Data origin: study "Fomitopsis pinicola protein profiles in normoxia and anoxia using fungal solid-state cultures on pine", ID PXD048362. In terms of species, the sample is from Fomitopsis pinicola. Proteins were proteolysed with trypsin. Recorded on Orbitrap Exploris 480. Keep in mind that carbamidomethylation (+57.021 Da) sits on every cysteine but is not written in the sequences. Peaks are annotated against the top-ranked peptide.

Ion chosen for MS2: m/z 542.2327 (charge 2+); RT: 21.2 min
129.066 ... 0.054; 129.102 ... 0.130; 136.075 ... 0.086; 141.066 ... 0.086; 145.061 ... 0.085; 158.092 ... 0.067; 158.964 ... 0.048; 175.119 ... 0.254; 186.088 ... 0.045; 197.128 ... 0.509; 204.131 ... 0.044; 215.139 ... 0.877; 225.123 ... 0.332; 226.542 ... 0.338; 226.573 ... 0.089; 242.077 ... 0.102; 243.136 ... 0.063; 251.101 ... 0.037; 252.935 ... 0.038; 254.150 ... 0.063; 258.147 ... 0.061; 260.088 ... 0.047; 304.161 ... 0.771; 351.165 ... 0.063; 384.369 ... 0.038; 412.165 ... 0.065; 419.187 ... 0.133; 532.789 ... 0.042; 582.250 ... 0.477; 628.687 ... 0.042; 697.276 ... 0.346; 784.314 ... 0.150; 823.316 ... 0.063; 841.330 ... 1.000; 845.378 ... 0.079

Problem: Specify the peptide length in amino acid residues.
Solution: Residue count: 9.

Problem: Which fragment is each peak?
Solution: [(175.119, "y1 +R"), (304.161, "y2 +E"), (419.187, "y3 +D"), (582.250, "y4 +Y"), (697.276, "y5 +D"), (784.314, "y6 +S"), (841.330, "y7 +G"), (243.136, "b2 +EL"), (158.092, "y1-NH3"), (823.316, "y7-H2O"), (412.165, "y7-H2O^2+"), (225.123, "b2-H2O"), (215.139, "a2"), (145.061, "int. GS"), (242.077, "int. GSD-H2O"), (260.088, "int. GSD"), (136.075, "Imm-Y")]

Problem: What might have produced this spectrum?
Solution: ELGSDYDER, probability 0.99

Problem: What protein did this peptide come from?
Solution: Prohibitin (DAEQUDRAFT_721401, A0A165TT71, Daedalea quercina), residues 137 to 145 (not unique: other genes encoding it, 1).

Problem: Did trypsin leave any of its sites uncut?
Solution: No site was missed.